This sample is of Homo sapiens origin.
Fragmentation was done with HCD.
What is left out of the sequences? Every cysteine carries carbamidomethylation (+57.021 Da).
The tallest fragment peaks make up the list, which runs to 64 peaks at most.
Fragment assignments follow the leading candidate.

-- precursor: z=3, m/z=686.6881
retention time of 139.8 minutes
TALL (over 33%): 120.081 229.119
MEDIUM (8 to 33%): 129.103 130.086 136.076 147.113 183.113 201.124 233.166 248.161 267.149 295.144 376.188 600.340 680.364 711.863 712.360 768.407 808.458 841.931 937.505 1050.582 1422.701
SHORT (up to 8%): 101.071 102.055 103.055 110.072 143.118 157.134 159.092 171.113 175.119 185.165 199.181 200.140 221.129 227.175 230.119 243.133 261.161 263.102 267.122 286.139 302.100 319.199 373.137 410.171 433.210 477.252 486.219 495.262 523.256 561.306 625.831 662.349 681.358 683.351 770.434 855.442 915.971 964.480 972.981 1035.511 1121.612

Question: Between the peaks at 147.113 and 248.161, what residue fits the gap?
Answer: They sit 101.048 apart, and that matches threonine (T) (residue mass 101.048).

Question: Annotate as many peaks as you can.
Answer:
mz,ion
147.113,y1
248.161,y2
319.199,y3
680.364,y6
808.458,y7
937.505,y8
1050.582,y9
1121.612,y10
561.306,y10 2+
625.831,y11 2+
683.351,y12 2+
1422.701,y13
711.863,y13 2+
768.407,y14 2+
841.931,y15 2+
972.981,y17 2+
229.119,b2
376.188,b3
523.256,b4
129.103,y1-H2O
130.086,y1-NH3
662.349,y6-H2O
964.480,y17-NH3 2+
201.124,a2
495.262,a4
143.118,IG-CO internal
171.113,IG internal
233.166,FI-CO internal
243.133,IE internal
261.161,FI internal
263.102,DF internal
267.149,FF-CO internal
286.139,IGD internal
295.144,FF internal
302.100,GDE internal
373.137,GDEA internal
410.171,DFF internal
433.210,FIGD internal
102.055,imm. E
120.081,imm. F
136.076,imm. Y
712.360,y13 2+ isotope

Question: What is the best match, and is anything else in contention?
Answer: LDFFIGDEAIEKPTYATK
Estimated confidence: almost certain, 99%

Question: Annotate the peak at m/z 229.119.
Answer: What appears at m/z 229.119 is b2, namely the first 2 residues (LD), charge 1+.

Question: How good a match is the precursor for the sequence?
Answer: Theoretical m/z 686.6859; mass error +3.3 ppm.

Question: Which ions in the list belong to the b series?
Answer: b2, b3 and b4.